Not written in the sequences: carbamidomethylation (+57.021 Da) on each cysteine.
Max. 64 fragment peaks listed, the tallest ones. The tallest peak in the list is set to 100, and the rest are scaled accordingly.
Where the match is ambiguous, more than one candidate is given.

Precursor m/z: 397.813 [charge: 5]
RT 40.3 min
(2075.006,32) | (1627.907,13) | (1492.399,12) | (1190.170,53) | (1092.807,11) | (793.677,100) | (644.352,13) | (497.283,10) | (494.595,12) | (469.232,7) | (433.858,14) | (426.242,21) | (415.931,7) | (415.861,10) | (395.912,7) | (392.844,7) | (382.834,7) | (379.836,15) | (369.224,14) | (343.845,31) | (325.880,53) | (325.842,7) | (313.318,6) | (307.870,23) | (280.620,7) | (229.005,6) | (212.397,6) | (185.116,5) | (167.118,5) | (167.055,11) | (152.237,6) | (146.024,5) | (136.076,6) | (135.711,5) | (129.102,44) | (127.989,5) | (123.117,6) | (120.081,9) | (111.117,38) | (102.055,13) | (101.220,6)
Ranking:
* KEEVEFRSHAKFAGPRP | 0.90
Mods: none; Calculated monoisotopic mass: 1984.0279 Da; Share of listed intensity explained: 14%; Bonds covered: 4 of 16; Source protein: Gastric inhibitory polypeptide (Gip, P48756); Neutral mass: 1984.029 Da
Peaks accounted for:
imm(E): 102.055
imm(F): 120.081
y3 2+: 185.116
y3: 369.224
y4: 426.242
b4-NH3: 469.232
y5: 497.283
y6: 644.352

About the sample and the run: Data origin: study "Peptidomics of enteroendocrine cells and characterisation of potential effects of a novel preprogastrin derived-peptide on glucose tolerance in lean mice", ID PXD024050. In terms of species, the sample is from Mus musculus. Proteolytic digestion was not part of the sample preparation. Instrument: Q Exactive.